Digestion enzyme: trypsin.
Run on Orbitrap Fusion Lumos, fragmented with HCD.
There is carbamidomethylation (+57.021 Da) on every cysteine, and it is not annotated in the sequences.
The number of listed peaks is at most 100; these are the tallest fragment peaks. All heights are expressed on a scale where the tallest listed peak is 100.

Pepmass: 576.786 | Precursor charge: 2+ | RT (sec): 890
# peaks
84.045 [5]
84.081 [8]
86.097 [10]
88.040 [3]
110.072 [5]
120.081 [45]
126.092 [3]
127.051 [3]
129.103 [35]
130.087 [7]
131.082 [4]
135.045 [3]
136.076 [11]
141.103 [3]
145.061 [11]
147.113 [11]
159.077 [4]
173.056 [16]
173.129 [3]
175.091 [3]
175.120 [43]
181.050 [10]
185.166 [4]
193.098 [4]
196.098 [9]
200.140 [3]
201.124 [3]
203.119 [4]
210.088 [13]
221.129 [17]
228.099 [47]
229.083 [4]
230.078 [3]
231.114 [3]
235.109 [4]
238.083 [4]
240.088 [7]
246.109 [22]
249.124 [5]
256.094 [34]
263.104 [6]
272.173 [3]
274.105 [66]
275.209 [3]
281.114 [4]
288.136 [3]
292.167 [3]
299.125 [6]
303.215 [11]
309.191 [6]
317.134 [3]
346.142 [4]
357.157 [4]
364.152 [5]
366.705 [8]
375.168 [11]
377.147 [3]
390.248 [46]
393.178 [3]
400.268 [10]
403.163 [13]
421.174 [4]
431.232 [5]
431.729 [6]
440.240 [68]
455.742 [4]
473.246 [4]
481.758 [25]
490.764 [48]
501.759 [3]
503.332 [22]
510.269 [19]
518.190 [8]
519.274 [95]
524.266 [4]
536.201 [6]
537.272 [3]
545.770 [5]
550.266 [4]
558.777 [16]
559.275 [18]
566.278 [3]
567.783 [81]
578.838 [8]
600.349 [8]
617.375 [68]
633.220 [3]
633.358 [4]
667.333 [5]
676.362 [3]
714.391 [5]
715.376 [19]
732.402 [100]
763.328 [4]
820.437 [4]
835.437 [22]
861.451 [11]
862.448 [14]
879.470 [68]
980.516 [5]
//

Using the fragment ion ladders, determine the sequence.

Taking the precursor at m/z 576.786 with its charge of 2+, we get a neutral mass of 1151.557 Da.

y-ion series, C-terminus onward, starting at 19.018 (water plus a proton):
y1 175.120: +156.102 = R
y2 303.215: +128.095 = K
y3 390.248: +87.033 = S
y4 503.332: +113.084 = L/I
y5 617.375: +114.043 = N
y6 732.402: +115.027 = D
y7 879.470: +147.068 = F
y8 980.516: +101.046 = T
End of the y ladder to MH+: 172.05 = perhaps D + G (order unknown)

The b ions, taken from the N-terminus, build up from a proton (1.007):
b2 173.056: +172.049 = perhaps D + G (order unknown)
b3 274.105: +101.049 = T
b4 421.174: +147.069 = F
b5 536.201: +115.027 = D
b7 763.328: +227.127 = perhaps A + R, or L/I + N, or Q + V (order unknown)
MH+ - H2O - last b ion: 371.23 = an unresolved gap

The steps fix {172.049}TFDNLSKR, where a mass stands for residues that they leave open. Read L as L or I.

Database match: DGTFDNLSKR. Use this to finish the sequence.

- DG: calculated 172.048, observed 172.049
Peptide mass: 1151.557 Da (calculated).

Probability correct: 99%
Fragment ions: 84.081 -> imm. K-NH3; 86.097 -> imm. L/I; 88.040 -> a1; 120.081 -> imm. F; 131.082 -> int(GT-CO); 145.061 -> a2; 159.077 -> int(GT); 173.056 -> b2; 173.129 -> int(LS-CO); 175.120 -> y1; 201.124 -> int(LS); 221.129 -> int(TF-CO); 230.078 -> int(DN); 231.114 -> int(TF-H2O); 235.109 -> int(FD-CO); 246.109 -> a3; 249.124 -> int(TF); 256.094 -> b3-H2O; 263.104 -> int(FD); 274.105 -> b3; 303.215 -> y2; 309.191 -> y5++; 346.142 -> int(TFD-H2O); 364.152 -> int(TFD); 366.705 -> y6++; 377.147 -> int(FDN); 390.248 -> y3; 393.178 -> a4; 403.163 -> b4-H2O; 421.174 -> b4; 431.232 -> y7-H2O++; 431.729 -> y7-NH3++; 440.240 -> y7++; 481.758 -> y8-H2O++; 490.764 -> y8++; 503.332 -> y4; 510.269 -> y9-H2O++; 518.190 -> b5-H2O; 519.274 -> y9++; 536.201 -> b5; 567.783 -> p-H2O++; 600.349 -> y5-NH3; 617.375 -> y5; 633.220 -> b6-NH3; 714.391 -> y6-H2O; 715.376 -> y6-NH3; 732.402 -> y6; 763.328 -> b7; 862.448 -> y7-NH3; 879.470 -> y7; 980.516 -> y8